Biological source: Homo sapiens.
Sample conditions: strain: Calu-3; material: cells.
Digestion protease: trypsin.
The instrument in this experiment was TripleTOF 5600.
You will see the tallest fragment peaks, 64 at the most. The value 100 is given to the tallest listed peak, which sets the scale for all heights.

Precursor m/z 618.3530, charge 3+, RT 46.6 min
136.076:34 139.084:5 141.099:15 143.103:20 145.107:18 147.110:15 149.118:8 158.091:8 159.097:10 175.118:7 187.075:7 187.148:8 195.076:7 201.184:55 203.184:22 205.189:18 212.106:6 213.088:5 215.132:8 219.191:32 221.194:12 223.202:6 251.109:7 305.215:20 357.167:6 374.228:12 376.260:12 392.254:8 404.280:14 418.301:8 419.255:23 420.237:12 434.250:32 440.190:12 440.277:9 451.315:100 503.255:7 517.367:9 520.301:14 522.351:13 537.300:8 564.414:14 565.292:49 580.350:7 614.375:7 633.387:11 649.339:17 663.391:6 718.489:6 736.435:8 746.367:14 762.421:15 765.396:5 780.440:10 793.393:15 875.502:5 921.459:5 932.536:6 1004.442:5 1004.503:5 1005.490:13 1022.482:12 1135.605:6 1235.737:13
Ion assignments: 451.315 is y1 +K[iTRAQ8plex], 522.351 is y2 +A, 718.489 is y4 +VP, 434.250 is b1 +[iTRAQ8plex]-E, 565.292 is b2 +M, 793.393 is b4 +PM, 921.459 is b5 +Q, 1022.482 is b6 +T, 1004.503 is b6-H2O, 537.300 is a2
Best hit: [iTRAQ8plex]-EMPMQTLVPAK[iTRAQ8plex] 99%
Formula: C68[13C]14H141N19[15N]2O22S2
Matched intensity: 27%
Bonds covered: 8 of 10
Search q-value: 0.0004
Protein match: Prosaposin (PSAP, P07602)
Taxon: Homo sapiens
Residues the ladder does not order: P3-M4, V8-P9